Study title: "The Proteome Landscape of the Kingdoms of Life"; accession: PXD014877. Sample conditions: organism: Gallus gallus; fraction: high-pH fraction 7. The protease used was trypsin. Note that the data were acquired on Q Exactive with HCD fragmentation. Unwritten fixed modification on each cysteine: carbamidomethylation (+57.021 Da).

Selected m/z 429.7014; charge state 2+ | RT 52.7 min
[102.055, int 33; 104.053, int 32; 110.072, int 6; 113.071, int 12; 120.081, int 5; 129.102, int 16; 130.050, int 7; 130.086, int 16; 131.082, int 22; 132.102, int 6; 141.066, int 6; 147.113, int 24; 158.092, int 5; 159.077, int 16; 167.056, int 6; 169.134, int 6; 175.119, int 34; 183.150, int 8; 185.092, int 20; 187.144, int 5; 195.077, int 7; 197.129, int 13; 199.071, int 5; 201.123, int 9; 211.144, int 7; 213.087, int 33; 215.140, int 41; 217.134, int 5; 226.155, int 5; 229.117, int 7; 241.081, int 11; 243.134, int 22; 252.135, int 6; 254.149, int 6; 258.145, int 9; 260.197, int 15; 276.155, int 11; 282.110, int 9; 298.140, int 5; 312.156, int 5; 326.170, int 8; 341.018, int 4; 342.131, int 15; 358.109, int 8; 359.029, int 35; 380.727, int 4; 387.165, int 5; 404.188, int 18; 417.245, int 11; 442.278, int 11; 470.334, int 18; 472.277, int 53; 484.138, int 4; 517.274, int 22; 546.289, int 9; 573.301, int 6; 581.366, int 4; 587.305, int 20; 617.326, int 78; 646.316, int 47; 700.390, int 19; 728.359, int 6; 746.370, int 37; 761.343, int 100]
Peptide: PDEINDR
Chance of being right: 0.75
Alternative assignments: PDENEVR [0.25]
Different peptides fit this precursor.
Explained peaks (top candidate): y1 (175.119), y3 (404.188), y4 (517.274), y5 (646.316), y6 (761.343), b2 (213.087), b3 (342.131), y1-NH3 (158.092), y3-NH3 (387.165), b2-H2O (195.077), a2 (185.092), immonium E (102.055)